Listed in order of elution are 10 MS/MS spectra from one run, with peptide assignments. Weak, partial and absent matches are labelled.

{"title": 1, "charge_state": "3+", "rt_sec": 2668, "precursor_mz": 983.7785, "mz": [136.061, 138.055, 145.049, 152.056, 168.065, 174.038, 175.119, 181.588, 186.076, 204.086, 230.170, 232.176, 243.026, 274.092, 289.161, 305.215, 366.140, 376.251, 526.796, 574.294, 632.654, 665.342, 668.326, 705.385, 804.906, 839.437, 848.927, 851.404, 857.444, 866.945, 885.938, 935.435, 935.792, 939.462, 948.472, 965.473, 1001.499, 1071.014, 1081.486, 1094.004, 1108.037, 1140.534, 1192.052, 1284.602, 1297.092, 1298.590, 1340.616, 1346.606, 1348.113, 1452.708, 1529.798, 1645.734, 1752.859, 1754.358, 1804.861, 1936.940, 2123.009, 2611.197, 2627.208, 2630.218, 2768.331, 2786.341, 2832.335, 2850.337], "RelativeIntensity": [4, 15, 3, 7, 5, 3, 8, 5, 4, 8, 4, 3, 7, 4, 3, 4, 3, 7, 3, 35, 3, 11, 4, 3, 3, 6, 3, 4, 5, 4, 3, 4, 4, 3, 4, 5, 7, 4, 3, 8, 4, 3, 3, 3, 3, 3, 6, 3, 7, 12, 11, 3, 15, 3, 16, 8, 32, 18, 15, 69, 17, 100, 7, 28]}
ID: (tmtpro)-ASSDGEGTM(ox)SRPAS(ph)VDGSPVSPSTNR
Reliability: more likely than not
Other candidates: (tmtpro)-ASSDGEGTM(ox)SRPASVDGS(ph)PVSPSTNR (less likely)
The doubt is over which residue is modified.
Identified fragments for the first candidate:
m/z 175.119: y1
m/z 289.161: y2
m/z 305.215: whole tag
m/z 376.251: b1
m/z 574.294: y5
m/z 665.342: b4
m/z 804.906: y16-98^2
m/z 839.437: y8-18
m/z 851.404: b6
m/z 857.444: y8
m/z 1001.499: y10
m/z 1094.004: y22-98^2
m/z 1452.708: y15-98

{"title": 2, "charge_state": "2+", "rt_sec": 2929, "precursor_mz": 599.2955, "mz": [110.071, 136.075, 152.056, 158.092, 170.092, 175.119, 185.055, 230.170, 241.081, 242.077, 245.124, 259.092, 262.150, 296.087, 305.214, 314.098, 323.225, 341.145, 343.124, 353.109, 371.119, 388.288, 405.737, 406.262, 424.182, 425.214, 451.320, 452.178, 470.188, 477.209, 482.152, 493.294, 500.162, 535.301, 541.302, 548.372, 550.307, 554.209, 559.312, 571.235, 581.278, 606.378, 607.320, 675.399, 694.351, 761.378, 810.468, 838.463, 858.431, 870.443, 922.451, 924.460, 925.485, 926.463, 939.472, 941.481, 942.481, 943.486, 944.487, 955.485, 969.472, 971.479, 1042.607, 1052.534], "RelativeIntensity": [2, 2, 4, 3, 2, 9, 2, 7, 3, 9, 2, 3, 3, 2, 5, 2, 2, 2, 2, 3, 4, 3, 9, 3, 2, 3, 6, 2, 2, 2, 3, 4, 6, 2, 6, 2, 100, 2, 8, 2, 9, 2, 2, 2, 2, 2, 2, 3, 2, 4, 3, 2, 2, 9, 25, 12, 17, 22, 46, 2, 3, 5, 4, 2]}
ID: (tmtpro)-TSLS(ph)YSR
Reliability: almost certain
Calculated mass: 1196.5763 Da; Bonds covered: 6 of 6; Residues whose order the peaks leave open: none
Identified fragments:
m/z 136.075: Imm-Y
m/z 158.092: y1-17
m/z 175.119: y1
m/z 245.124: y2-17
m/z 262.150: y2
m/z 305.214: whole tag
m/z 406.262: b1
m/z 425.214: y3
m/z 493.294: b2
m/z 550.307: precursor-98^2
m/z 606.378: b3
m/z 607.320: y5-98
m/z 675.399: b4-98
m/z 694.351: y6-98
m/z 838.463: b5-98

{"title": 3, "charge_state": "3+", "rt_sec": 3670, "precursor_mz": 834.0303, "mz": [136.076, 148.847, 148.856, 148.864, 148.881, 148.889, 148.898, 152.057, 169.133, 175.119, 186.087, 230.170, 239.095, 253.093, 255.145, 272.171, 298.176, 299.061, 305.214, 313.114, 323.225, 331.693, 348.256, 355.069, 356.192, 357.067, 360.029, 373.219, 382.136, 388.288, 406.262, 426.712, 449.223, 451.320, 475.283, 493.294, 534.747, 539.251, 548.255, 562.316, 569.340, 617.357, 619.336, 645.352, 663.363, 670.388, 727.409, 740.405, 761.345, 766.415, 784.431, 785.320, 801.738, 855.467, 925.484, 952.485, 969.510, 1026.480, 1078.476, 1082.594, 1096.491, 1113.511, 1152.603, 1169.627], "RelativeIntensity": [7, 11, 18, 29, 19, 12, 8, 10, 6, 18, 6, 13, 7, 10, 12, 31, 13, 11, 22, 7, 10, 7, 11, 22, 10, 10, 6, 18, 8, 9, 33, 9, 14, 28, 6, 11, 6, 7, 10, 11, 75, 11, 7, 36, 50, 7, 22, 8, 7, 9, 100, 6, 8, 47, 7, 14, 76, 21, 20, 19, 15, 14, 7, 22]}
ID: (tmtpro)-TSS(ph)TC(cam)S(ph)NESLNAGGTPVTPR
Reliability: more likely than not
Other candidates: (tmtpro)-TSST(ph)C(cam)S(ph)NESLNAGGTPVTPR (less likely); (tmtpro)-TS(ph)STC(cam)S(ph)NESLNAGGTPVTPR (less likely)
The doubt is over which residue is modified.
Identified fragments for the first candidate:
m/z 175.119: y1
m/z 186.087: internal NA
m/z 255.145: y2-17
m/z 272.171: y2
m/z 298.176: internal TPV
m/z 305.214: whole tag
m/z 356.192: y3-17
m/z 373.219: y3
m/z 406.262: b1
m/z 475.283: b2-18
m/z 493.294: b2
m/z 562.316: b3-98
m/z 569.340: y5
m/z 663.363: b4-98
m/z 670.388: y6
m/z 727.409: y7
m/z 761.345: b4
m/z 766.415: y8-18
m/z 784.431: y8
m/z 855.467: y9
m/z 952.485: y10-17
m/z 969.510: y10
m/z 1082.594: y11
m/z 1152.603: y12-17
m/z 1169.627: y12

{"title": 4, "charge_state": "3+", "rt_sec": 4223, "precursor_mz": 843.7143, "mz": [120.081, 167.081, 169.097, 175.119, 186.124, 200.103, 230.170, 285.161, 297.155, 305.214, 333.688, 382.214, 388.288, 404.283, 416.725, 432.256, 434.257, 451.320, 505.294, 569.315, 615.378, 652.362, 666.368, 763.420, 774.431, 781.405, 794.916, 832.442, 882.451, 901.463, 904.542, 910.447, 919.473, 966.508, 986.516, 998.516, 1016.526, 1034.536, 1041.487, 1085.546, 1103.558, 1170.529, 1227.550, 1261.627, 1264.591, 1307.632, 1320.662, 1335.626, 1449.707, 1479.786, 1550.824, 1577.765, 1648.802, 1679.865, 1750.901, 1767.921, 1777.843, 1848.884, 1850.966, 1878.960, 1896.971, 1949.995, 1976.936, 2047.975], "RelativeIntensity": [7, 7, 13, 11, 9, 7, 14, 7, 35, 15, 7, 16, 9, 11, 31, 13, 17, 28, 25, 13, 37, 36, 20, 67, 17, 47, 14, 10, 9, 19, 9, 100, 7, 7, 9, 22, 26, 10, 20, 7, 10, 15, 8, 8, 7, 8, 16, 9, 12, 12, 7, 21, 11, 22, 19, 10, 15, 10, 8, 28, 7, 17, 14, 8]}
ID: (tmtpro)-EAFEEMEGTSPSS(ph)PPHSVAR
Reliability: highly likely
Calculated mass: 2528.1215 Da; Bonds covered: 13 of 19; Residues whose order the peaks leave open: T9-S13, S17-A19
Identified fragments:
m/z 120.081: Imm-F
m/z 175.119: y1
m/z 285.161: y5^2
m/z 305.214: whole tag
m/z 333.688: y6^2
m/z 382.214: y7^2
m/z 416.725: y8-98^2
m/z 432.256: y4
m/z 434.257: b1
m/z 505.294: b2
m/z 569.315: y5
m/z 652.362: b3
m/z 666.368: y6
m/z 763.420: y7
m/z 781.405: b4
m/z 832.442: y8-98
m/z 882.451: a5
m/z 910.447: b5
m/z 919.473: y9-98
m/z 1016.526: y10-98
m/z 1041.487: b6
m/z 1103.558: y11-98
m/z 1170.529: b7
m/z 1227.550: b8
m/z 1261.627: y13-98

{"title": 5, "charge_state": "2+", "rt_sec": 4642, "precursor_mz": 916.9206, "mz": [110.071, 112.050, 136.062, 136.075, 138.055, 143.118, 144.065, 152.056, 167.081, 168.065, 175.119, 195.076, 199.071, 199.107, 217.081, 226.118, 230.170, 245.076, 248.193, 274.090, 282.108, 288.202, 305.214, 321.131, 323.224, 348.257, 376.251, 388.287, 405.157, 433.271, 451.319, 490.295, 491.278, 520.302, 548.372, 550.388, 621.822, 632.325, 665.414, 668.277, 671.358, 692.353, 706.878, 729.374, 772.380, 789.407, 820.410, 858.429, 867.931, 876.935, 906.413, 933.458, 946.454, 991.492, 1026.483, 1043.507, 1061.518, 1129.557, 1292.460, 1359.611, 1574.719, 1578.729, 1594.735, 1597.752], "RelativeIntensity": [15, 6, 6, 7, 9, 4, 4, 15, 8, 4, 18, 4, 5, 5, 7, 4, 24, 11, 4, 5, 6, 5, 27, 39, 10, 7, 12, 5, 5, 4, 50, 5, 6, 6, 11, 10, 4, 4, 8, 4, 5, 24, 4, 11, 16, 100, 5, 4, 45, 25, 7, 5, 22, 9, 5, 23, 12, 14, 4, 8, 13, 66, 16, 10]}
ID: (tmtpro)-AGSGDQGS(ph)PPC(cam)FLR
Reliability: almost certain
Calculated mass: 1831.8249 Da; Bonds covered: 8 of 13; Residues whose order the peaks leave open: G4-D5, G7-S8, P9-F12
Identified fragments:
m/z 175.119: y1
m/z 288.202: y2
m/z 305.214: whole tag
m/z 348.257: a1
m/z 376.251: b1
m/z 405.157: internal PC(cam)F
m/z 433.271: b2
m/z 520.302: b3
m/z 692.353: b5
m/z 772.380: y6-17
m/z 789.407: y6
m/z 820.410: b6
m/z 858.429: y7-98
m/z 867.931: precursor-98^2
m/z 946.454: b8-98
m/z 1043.507: b9-98
m/z 1359.611: y13-98

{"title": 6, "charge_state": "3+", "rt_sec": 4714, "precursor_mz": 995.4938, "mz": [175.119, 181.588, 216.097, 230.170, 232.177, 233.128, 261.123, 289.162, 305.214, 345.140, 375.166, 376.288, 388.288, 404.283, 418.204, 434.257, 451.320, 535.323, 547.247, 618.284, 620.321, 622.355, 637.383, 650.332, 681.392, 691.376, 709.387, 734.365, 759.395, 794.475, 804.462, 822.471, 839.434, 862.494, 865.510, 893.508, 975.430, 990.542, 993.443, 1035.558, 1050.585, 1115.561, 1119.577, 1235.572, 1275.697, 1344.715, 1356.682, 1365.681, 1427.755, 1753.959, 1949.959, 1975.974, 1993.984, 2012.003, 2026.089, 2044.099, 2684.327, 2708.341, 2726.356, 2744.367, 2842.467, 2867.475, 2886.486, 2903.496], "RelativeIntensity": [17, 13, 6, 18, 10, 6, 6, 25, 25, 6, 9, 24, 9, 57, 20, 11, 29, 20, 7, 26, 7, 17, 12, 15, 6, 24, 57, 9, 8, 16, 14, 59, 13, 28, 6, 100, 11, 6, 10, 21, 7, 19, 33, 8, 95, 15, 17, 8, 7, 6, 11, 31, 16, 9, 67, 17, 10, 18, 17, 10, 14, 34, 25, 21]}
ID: (tmtpro)-VMSSLAPYNSSTS(ph)PQK(tmtpro)AEEGGR
Reliability: highly likely
Calculated mass: 2983.4607 Da; Bonds covered: 13 of 21; Residues whose order the peaks leave open: P7-S13, P14-Q15
Identified fragments:
m/z 175.119: y1
m/z 233.128: internal PY-28
m/z 261.123: internal PY
m/z 289.162: y3
m/z 305.214: whole tag
m/z 375.166: internal PYN
m/z 376.288: a1
m/z 404.283: b1
m/z 418.204: y4
m/z 535.323: b2
m/z 547.247: y5
m/z 618.284: y6
m/z 622.355: b3
m/z 681.392: a4
m/z 691.376: b4-18
m/z 709.387: b4
m/z 794.475: a5
m/z 804.462: b5-18
m/z 822.471: b5
m/z 865.510: a6
m/z 893.508: b6
m/z 1050.585: y7
m/z 1275.697: y9
m/z 1344.715: y10-98
m/z 1356.682: b21-98^2
m/z 1993.984: y16-98

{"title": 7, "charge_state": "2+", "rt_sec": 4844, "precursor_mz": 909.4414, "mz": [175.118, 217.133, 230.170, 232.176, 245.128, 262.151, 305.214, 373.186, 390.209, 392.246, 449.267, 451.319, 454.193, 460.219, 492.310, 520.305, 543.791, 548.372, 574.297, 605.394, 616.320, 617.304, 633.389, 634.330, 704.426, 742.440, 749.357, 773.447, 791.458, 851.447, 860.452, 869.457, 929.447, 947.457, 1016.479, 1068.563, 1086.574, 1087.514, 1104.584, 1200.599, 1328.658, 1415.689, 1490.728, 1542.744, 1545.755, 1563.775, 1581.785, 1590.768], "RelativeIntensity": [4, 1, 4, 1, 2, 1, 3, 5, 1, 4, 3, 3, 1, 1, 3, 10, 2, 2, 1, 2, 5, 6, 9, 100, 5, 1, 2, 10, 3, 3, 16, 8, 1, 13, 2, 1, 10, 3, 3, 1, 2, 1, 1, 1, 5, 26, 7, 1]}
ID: (tmtpro)-SGALAS(ph)PTDPFQSR
Reliability: highly likely
Calculated mass: 1816.8681 Da; Bonds covered: 11 of 13; Residues whose order the peaks leave open: P7-T8, P10-F11
Identified fragments:
m/z 175.118: y1
m/z 217.133: internal PF-28
m/z 245.128: internal PF
m/z 262.151: y2
m/z 305.214: whole tag
m/z 373.186: y3-17
m/z 390.209: y3
m/z 392.246: b1
m/z 449.267: b2
m/z 460.219: internal PFQS
m/z 492.310: a3
m/z 520.305: b3
m/z 605.394: a4
m/z 616.320: y5-18
m/z 617.304: y5-17
m/z 633.389: b4
m/z 634.330: y5
m/z 704.426: b5
m/z 749.357: y6
m/z 773.447: b6-98
m/z 860.452: precursor-98^2
m/z 929.447: y8-18
m/z 947.457: y8
m/z 1016.479: y9-98
m/z 1086.574: b9-98
m/z 1087.514: y10-98
m/z 1200.599: y11-98
m/z 1328.658: y13-98

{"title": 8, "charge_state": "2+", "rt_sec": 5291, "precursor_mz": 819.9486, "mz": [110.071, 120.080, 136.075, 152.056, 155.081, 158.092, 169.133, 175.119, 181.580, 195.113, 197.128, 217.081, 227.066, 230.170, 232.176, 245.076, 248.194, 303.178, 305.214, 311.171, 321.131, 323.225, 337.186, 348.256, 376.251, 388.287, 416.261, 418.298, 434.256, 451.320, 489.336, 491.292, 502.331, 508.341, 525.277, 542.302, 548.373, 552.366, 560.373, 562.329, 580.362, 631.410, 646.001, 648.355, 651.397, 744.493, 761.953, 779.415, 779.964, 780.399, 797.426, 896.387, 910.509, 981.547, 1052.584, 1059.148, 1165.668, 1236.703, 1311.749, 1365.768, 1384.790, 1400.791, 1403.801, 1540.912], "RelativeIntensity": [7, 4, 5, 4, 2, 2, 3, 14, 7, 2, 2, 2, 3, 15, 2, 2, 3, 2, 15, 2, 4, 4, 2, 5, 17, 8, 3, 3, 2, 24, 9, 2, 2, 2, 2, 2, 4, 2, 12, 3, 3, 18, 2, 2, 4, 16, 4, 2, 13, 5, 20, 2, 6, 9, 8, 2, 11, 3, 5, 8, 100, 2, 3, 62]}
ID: (tmtpro)-ALAALPSAGS(ph)LQR
Reliability: more likely than not
Other candidates: (tmtpro)-ALAALPS(ph)AGSLQR (less likely)
The doubt is over which residue is modified.
Identified fragments for the first candidate:
m/z 158.092: y1-17
m/z 175.119: y1
m/z 303.178: y2
m/z 305.214: whole tag
m/z 348.256: a1
m/z 376.251: b1
m/z 416.261: y3
m/z 489.336: b2
m/z 542.302: y5-98
m/z 560.373: b3
m/z 631.410: b4
m/z 744.493: b5
m/z 797.426: y8-98
m/z 910.509: y9-98
m/z 981.547: y10-98
m/z 1052.584: y11-98
m/z 1165.668: y12-98

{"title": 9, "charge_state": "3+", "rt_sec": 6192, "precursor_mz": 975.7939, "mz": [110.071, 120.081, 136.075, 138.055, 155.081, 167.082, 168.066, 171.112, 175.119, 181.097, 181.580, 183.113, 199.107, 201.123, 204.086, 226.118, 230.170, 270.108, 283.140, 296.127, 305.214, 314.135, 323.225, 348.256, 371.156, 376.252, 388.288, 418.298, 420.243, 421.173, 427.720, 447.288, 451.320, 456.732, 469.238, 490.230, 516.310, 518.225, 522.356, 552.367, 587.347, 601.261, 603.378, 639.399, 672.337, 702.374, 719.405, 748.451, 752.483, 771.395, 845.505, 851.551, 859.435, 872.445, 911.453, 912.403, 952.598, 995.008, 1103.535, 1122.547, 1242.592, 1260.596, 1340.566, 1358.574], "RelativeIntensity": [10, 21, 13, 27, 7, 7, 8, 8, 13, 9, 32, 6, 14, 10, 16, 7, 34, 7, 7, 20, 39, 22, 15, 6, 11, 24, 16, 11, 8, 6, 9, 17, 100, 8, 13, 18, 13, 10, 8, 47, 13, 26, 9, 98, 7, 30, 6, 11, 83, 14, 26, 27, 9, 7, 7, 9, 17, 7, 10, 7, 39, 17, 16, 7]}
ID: (tmtpro)-AAS(ph)ADS(ph)TTEGTPTDGFTVLSTK(tmtpro)
Reliability: about even
Other candidates: (tmtpro)-AAS(ph)ADSTTEGT(ph)PTDGFTVLSTK(tmtpro) (less likely); (tmtpro)-AAS(ph)ADST(ph)TEGTPTDGFTVLSTK(tmtpro) (less likely); (tmtpro)-AAS(ph)ADSTT(ph)EGTPTDGFTVLSTK(tmtpro) (less likely)
The doubt is over which residue is modified.
Identified fragments for the first candidate:
m/z 120.081: Imm-F
m/z 171.112: internal TP-28
m/z 181.097: internal TP-18
m/z 183.113: internal TV-18
m/z 199.107: internal TP
m/z 201.123: internal TV
m/z 305.214: whole tag
m/z 314.135: internal PTD
m/z 348.256: a1
m/z 371.156: internal PTDG
m/z 376.252: b1
m/z 421.173: internal TDGF
m/z 447.288: b2
m/z 451.320: y1
m/z 516.310: b3-98
m/z 518.225: internal PTDGF
m/z 552.367: y2
m/z 587.347: b4-98
m/z 639.399: y3
m/z 702.374: b5-98
m/z 752.483: y4
m/z 851.551: y5
m/z 952.598: y6
m/z 1358.574: b11-98

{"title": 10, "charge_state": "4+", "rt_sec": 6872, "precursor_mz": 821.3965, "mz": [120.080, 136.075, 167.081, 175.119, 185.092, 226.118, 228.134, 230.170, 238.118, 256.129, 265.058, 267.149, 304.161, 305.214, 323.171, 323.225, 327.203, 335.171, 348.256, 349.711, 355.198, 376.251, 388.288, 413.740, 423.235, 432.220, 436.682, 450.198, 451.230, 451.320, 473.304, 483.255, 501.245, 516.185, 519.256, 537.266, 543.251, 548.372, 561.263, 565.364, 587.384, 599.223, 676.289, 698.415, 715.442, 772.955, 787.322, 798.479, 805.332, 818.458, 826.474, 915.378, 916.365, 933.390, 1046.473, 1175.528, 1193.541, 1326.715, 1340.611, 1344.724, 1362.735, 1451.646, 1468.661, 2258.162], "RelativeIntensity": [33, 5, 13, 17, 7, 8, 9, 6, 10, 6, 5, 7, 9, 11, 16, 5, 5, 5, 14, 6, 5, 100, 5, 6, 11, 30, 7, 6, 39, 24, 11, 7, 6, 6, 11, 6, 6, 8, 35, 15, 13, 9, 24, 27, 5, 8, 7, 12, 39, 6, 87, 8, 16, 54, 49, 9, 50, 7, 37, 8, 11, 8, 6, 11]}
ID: (tmtpro)-APPQQPS(ph)PATTPSAVQFFLQEDEGAER
Reliability: highly likely
Other candidates: (tmtpro)-APPQQPSPATT(ph)PSAVQFFLQEDEGAER (less likely)
The doubt is over which residue is modified.
Calculated mass: 3281.5566 Da; Bonds covered: 15 of 26; Residues whose order the peaks leave open: P3-Q4, P6-V15, G24-A25
Identified fragments for the first candidate:
m/z 120.080: Imm-F
m/z 167.081: internal PS-18
m/z 175.119: y1
m/z 185.092: internal PS
m/z 226.118: internal PQ
m/z 228.134: internal VQ
m/z 238.118: internal PSA-18
m/z 256.129: internal PSA
m/z 265.058: internal PS(ph)
m/z 304.161: y2
m/z 305.214: whole tag
m/z 323.171: internal PPQ
m/z 348.256: a1
m/z 355.198: internal PSAV
m/z 376.251: b1
m/z 432.220: y4
m/z 451.230: internal PPQQ
m/z 473.304: b2
m/z 483.255: internal PSAVQ
m/z 543.251: y5-18
m/z 561.263: y5
m/z 676.289: y6
m/z 698.415: b4
m/z 787.322: y7-18
m/z 798.479: a5
m/z 805.332: y7
m/z 826.474: b5
m/z 915.378: y8-18
m/z 916.365: y8-17
m/z 933.390: y8
m/z 1046.473: y9
m/z 1175.528: y10-18
m/z 1193.541: y10
m/z 1340.611: y11
m/z 1362.735: b11-98
m/z 1451.646: y12-17
m/z 1468.661: y12

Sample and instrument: In terms of species, the sample is from Mus musculus. Sample conditions: material: chondrocytes; extract: phosphopeptide enriched (Fe-NTA); fraction: 05. Proteolysis: trypsin. Acquired on Orbitrap Fusion Lumos.